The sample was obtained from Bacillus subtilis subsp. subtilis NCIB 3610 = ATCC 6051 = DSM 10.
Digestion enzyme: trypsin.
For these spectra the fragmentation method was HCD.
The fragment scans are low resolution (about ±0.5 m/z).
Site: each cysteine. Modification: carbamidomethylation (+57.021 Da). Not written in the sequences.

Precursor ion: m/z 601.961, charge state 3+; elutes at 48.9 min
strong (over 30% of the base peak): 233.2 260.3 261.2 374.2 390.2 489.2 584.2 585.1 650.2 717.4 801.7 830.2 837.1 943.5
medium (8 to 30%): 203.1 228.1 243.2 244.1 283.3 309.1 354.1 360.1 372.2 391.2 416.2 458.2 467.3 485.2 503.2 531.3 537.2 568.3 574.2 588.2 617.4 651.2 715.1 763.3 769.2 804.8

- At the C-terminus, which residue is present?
  Residue: lysine (K).

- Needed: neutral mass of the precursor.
  Subtract 1.00728 from the m/z and multiply the result by 3: 1802.861 Da.

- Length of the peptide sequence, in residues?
  Peptide length = 15 residues.

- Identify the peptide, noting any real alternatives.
  MAGDKFDM[+15.9949]EILNYIK
Estimated confidence: confident

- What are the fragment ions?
  203.1 [b2] | 243.2 [y2-NH3 or b5-H2O(2+)] | 260.3 [y2] | 374.2 [b7-H2O(2+)] | 485.2 [b5-H2O] | 503.2 [b5] | 537.2 [y4] | 650.2 [y5 or b6] | 763.3 [y6] | 801.7 [y13(2+)] | 837.1 [y14(2+)]

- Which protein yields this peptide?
  Cell shape-determining protein Mbl (mbl, P39751), residues 177 to 191.

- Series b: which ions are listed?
  b2 and b5.

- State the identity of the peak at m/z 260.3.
  m/z 260.3 is y2: the last 2 residues (IK), charge 1+.